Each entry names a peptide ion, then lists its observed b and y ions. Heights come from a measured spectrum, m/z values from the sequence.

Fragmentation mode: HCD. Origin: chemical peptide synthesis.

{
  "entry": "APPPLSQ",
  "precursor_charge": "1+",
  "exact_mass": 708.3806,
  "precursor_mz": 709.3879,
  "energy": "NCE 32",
  "mass_to_charge": [147.076, 169.097, 234.108, 266.150, 444.245, 541.298, 638.351],
  "relInt": [1000, 800, 1100, 400, 1000, 10000, 500],
  "ion": ["y1", "b2", "y2", "b3", "y4", "y5", "y6"]
}

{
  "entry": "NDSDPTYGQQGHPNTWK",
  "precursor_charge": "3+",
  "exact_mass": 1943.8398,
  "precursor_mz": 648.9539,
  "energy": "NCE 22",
  "mass_to_charge": [230.077, 317.109, 432.136, 576.781, 645.336, 658.313, 708.836, 757.363, 814.876, 839.416, 858.392, 915.906, 1152.554],
  "relInt": [2900, 400, 1801, 1100, 500, 700, 500, 10000, 2600, 100, 5400, 600, 100],
  "ion": ["b2", "b3", "b4", "y10(2+)", "y5", "y11(2+)", "y12(2+)", "y13(2+)", "y14(2+)", "y7", "y15(2+)", "y16(2+)", "y10"]
}

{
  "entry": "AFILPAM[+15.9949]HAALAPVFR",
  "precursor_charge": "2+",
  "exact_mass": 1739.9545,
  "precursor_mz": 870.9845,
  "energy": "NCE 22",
  "mass_to_charge": [175.119, 219.113, 322.187, 332.197, 445.281, 518.309, 589.346, 613.371, 648.848, 702.430, 705.390, 760.406, 761.932, 773.467, 844.504, 897.465, 968.502, 981.563, 1039.539, 1128.598, 1152.623, 1199.635, 1223.661, 1296.688, 1409.772, 1522.856],
  "relInt": [300, 800, 200, 3401, 1200, 1700, 700, 200, 10000, 400, 3799, 300, 900, 700, 500, 400, 400, 700, 200, 200, 500, 300, 1200, 5200, 400, 100],
  "ion": ["y1", "b2", "y2", "b3", "b4", "y4", "y5", "b6", "y12(2+)", "y6", "y13(2+)", "b7", "y14(2+)", "y7", "y8", "b8", "b9", "y9", "b10", "y10", "b11", "y11", "b12", "y12", "y13", "y14"]
}

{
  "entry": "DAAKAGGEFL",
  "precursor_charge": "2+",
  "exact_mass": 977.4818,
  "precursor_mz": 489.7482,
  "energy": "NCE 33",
  "mass_to_charge": [132.102, 187.071, 258.108, 279.170, 386.203, 457.241, 514.262, 593.293, 700.326, 721.388, 792.425, 847.394],
  "relInt": [10000, 4900, 1000, 5601, 600, 2300, 5098, 500, 7500, 1500, 3701, 1899],
  "ion": ["y1", "b2", "b3", "y2", "b4", "b5", "b6", "y6", "b8", "y7", "y8", "b9"]
}

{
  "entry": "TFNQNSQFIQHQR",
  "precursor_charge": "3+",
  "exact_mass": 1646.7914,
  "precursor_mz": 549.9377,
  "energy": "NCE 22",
  "mass_to_charge": [249.123, 414.727, 440.236, 522.273, 568.295, 579.294, 643.323, 681.379, 700.345, 773.879, 828.448],
  "relInt": [1200, 100, 100, 400, 300, 1000, 1000, 100, 10000, 500, 100],
  "ion": ["b2", "y6(2+)", "y3", "y8(2+)", "y4", "y9(2+)", "y10(2+)", "y5", "y11(2+)", "y12(2+)", "y6"]
}

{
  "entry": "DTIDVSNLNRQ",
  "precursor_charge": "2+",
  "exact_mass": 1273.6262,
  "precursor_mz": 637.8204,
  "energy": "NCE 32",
  "mass_to_charge": [217.082, 330.166, 417.220, 445.193, 530.305, 644.347, 731.379, 830.448, 945.475, 1058.559],
  "relInt": [3701, 1000, 1801, 2700, 900, 2200, 10000, 4099, 8301, 800],
  "ion": ["b2", "b3", "y3", "b4", "y4", "y5", "y6", "y7", "y8", "y9"]
}

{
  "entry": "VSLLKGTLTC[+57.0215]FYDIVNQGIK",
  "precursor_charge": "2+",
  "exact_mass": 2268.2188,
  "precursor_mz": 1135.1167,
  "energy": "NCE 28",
  "mass_to_charge": [300.192, 317.218, 413.276, 559.320, 598.392, 658.388, 699.440, 771.472, 812.524, 886.499, 928.982, 985.524, 1049.563, 1196.631, 1356.662, 1457.709, 1728.863],
  "relInt": [10000, 6665, 10000, 10000, 6665, 6665, 6665, 10000, 6665, 3333, 10000, 3333, 3333, 3333, 3333, 10000, 6665],
  "ion": ["b3", "y3", "b4", "y5", "b6", "y6", "b7", "y7", "b8", "y8", "y16(2+)", "y17(2+)", "y9", "y10", "y11", "y12", "y15"]
}

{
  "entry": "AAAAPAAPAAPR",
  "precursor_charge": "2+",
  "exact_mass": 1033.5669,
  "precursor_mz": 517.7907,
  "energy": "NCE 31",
  "mass_to_charge": [143.081, 175.119, 214.119, 272.172, 285.156, 291.672, 375.716, 382.208, 411.235, 453.246, 511.299, 524.283, 582.336, 653.373, 750.426, 821.463, 892.500],
  "relInt": [1100, 300, 5898, 200, 1700, 200, 5000, 300, 600, 400, 2900, 200, 1100, 900, 10000, 500, 300],
  "ion": ["b2", "y1", "b3", "y2", "b4", "y6(2+)", "y8(2+)", "b5", "y9(2+)", "b6", "y5", "b7", "y6", "y7", "y8", "y9", "y10"]
}

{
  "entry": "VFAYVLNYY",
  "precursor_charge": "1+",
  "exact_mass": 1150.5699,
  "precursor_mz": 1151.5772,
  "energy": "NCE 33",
  "mass_to_charge": [182.081, 247.144, 318.181, 345.145, 459.187, 481.245, 580.313, 693.397, 807.440, 970.503],
  "relInt": [100, 3899, 10000, 1700, 300, 8398, 2200, 800, 500, 700],
  "ion": ["y1", "b2", "b3", "y2", "y3", "b4", "b5", "b6", "b7", "b8"]
}

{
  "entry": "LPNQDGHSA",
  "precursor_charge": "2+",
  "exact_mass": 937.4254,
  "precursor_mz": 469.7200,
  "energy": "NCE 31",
  "mass_to_charge": [177.087, 211.144, 314.146, 371.167, 381.680, 413.178, 425.196, 486.194, 614.253, 625.294, 728.296, 762.353, 825.349],
  "relInt": [1600, 700, 500, 1000, 800, 10000, 200, 1600, 1100, 300, 4399, 300, 2100],
  "ion": ["y2", "b2", "y3", "y4", "b7(2+)", "y8(2+)", "b8(2+)", "y5", "y6", "b6", "y7", "b7", "y8"]
}

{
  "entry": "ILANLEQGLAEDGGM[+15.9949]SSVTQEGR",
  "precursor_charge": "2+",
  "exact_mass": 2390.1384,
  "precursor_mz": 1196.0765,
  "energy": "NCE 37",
  "mass_to_charge": [175.119, 227.175, 232.140, 298.213, 361.183, 412.255, 489.242, 525.340, 590.289, 654.382, 689.358, 776.390, 782.441, 839.462, 863.422, 1010.457, 1067.479, 1124.500, 1239.527, 1368.570, 1439.607, 1528.731, 1552.691, 1609.712, 1737.771],
  "relInt": [2622, 10000, 9346, 3770, 4590, 7539, 4917, 3115, 9834, 984, 3442, 4917, 492, 984, 5576, 492, 656, 4263, 1968, 1968, 2458, 656, 492, 1476, 328],
  "ion": ["y1", "b2", "y2", "b3", "y3", "b4", "y4", "b5", "y5", "b6", "y6", "y7", "b7", "b8", "y8", "y9", "y10", "y11", "y12", "y13", "y14", "b15", "y15", "y16", "y17"]
}

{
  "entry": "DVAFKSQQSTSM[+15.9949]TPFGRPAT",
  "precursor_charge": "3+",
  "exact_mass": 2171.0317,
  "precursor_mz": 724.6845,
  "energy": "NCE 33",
  "mass_to_charge": [120.066, 215.103, 286.140, 288.155, 373.203, 423.727, 433.208, 444.257, 452.730, 496.246, 501.278, 561.303, 590.286, 648.346, 714.327, 745.399, 776.394, 846.447, 870.423, 904.452, 942.949, 943.957, 979.475, 991.484, 993.482, 1080.514, 1092.532, 1181.562, 1268.594],
  "relInt": [400, 3799, 2600, 800, 2700, 400, 500, 200, 100, 200, 1899, 200, 400, 2200, 200, 10000, 500, 1899, 300, 700, 200, 100, 400, 200, 500, 500, 200, 200, 100],
  "ion": ["y1", "b2", "b3", "y3", "y7(2+)", "y8(2+)", "b4", "y4", "b8(2+)", "b9(2+)", "y5", "b5", "b11(2+)", "y6", "b13(2+)", "y7", "b7", "y8", "y16(2+)", "b8", "b17(2+)", "y17(2+)", "y18(2+)", "b9", "y9", "y10", "b10", "y11", "y12"]
}

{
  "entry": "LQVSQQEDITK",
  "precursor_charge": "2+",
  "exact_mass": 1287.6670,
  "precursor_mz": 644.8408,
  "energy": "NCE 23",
  "mass_to_charge": [147.113, 242.150, 248.160, 341.218, 361.245, 428.250, 476.271, 524.269, 556.309, 588.299, 605.314, 684.367, 733.373, 813.410, 861.431, 928.437, 948.463, 1041.521, 1047.532, 1142.569],
  "relInt": [400, 10000, 1000, 3101, 400, 400, 500, 700, 300, 1400, 600, 300, 1000, 200, 800, 200, 6201, 400, 9102, 200],
  "ion": ["y1", "b2", "y2", "b3", "y3", "b4", "y4", "y9(2+)", "b5", "y10(2+)", "y5", "b6", "y6", "b7", "y7", "b8", "y8", "b9", "y9", "b10"]
}

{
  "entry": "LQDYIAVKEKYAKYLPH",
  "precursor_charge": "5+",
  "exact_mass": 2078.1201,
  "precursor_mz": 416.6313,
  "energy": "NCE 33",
  "mass_to_charge": [156.077, 242.150, 253.130, 329.190, 357.177, 364.708, 366.214, 426.240, 446.240, 459.263, 466.266, 482.942, 510.287, 520.240, 520.636, 529.277, 574.809, 638.856, 657.372, 688.390, 723.909, 728.409, 891.472, 1019.567, 1148.610],
  "relInt": [10000, 3201, 9102, 400, 7402, 200, 1200, 1000, 500, 800, 100, 2300, 700, 1300, 200, 1200, 1200, 3000, 800, 400, 400, 600, 500, 200, 200],
  "ion": ["y1", "b2", "y2", "y5(2+)", "b3", "y6(2+)", "y3", "y10(3+)", "y7(2+)", "y11(3+)", "b8(2+)", "y12(3+)", "y8(2+)", "b4", "y13(3+)", "y4", "y9(2+)", "y10(2+)", "y5", "y11(2+)", "y12(2+)", "y6", "y7", "y8", "y9"]
}